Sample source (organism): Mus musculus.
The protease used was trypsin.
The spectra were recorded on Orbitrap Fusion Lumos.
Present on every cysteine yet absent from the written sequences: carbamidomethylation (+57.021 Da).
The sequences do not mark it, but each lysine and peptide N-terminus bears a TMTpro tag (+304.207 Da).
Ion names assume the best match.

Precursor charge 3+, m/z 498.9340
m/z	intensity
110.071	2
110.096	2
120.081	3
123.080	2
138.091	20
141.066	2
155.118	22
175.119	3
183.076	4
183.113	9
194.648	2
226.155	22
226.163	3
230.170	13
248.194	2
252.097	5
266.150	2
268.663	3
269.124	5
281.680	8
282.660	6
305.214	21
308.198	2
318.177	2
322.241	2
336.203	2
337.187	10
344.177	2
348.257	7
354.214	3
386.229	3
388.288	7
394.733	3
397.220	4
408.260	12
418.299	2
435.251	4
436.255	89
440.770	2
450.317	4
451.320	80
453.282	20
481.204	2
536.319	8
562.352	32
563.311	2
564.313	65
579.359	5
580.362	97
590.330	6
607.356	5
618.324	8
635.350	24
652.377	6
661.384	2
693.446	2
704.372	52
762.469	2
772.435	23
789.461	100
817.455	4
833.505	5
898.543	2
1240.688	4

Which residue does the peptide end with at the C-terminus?
The residue is lysine (K).

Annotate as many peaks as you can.
451.320 (y1), 226.163 (y1^2), 580.362 (y2), 693.446 (y3), 436.255 (b1), 564.313 (b2), 635.350 (b3), 562.352 (y2-H2O), 281.680 (y2-H2O^2), 762.469 (y4-H3PO4), 833.505 (y5-H3PO4), 618.324 (b3-NH3), 704.372 (b4-H3PO4), 817.455 (b5-H3PO4), 408.260 (a1), 536.319 (a2), 607.356 (a3), 305.214 (whole tag)

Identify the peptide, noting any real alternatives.
MQAS[Phospho]IEK (confident, 99%)